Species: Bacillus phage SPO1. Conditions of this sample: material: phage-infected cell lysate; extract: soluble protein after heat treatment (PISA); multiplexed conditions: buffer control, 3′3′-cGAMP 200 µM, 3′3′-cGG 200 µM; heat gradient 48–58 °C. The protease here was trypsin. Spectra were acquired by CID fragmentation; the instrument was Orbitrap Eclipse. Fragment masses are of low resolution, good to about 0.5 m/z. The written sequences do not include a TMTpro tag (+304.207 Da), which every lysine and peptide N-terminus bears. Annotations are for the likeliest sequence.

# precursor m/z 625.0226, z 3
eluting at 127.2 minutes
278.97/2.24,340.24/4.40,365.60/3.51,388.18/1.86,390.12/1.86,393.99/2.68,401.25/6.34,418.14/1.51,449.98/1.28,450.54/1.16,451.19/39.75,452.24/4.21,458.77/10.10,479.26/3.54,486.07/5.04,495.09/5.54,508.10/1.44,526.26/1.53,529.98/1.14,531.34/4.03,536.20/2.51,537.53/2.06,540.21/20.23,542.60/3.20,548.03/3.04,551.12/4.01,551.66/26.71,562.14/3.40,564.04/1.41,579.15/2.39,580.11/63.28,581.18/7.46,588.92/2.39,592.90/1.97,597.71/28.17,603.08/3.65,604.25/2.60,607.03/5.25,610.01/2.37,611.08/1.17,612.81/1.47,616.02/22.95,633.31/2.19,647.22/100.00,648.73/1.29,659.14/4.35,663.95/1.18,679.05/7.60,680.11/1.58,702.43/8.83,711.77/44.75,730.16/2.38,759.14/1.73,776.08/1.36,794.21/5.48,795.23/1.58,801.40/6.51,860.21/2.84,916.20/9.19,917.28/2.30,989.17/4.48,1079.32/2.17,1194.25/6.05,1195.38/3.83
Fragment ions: 451.19: y1, 580.11: y2, 794.21: y4, 479.26: y5++, 659.14: b3, 730.16: b4, 801.40: b5, 401.25: b5++, 916.20: b6, 458.77: b6++, 1079.32: b7, 540.21: b7++, 1194.25: b8, 597.71: b8++, 647.22: b9++, 711.77: b10++, 562.14: y2-H2O, 702.43: b10-H2O++ or a4, 452.24: y1 isotope, 581.18: y2 isotope, 795.23: y4 isotope, 917.28: b6 isotope, 1195.38: b8 isotope
Candidates, best first: {"LIQAADYDVEK": "almost certain"}
Monoisotopic mass: 1872.0490 Da
Precursor error: -1.6 ppm
Intensity explained: 72%
Cleavages seen: 8 of 10
Measured neutral mass: 1872.046 Da
Stretches of unproven order: L1-Q3